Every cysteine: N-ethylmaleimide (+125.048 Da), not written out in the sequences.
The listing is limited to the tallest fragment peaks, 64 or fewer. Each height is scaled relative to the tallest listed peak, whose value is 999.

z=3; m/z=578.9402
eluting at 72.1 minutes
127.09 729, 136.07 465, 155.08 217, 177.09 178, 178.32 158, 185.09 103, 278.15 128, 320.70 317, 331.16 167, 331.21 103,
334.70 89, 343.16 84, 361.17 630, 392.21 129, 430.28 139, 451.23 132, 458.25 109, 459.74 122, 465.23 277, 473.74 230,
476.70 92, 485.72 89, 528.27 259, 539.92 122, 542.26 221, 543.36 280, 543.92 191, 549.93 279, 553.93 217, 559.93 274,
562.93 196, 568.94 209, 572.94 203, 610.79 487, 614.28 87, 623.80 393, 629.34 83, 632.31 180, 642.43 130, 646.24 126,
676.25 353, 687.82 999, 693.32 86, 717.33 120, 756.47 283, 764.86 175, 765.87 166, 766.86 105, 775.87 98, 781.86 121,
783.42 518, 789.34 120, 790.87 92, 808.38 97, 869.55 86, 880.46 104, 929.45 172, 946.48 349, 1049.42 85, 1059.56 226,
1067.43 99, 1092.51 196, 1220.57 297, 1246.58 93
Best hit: unassigned

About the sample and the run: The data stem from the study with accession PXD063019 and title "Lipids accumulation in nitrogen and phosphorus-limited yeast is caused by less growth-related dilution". Organisms in this study: Yarrowia lipolytica and Rhodotorula toruloides. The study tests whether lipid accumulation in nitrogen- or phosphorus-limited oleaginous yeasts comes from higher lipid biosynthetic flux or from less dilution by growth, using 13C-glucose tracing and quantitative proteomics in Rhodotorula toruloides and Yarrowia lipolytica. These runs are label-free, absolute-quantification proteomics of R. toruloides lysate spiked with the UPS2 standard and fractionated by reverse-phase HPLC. The proteins underwent trypsin digestion. The method of fragmentation was HCD.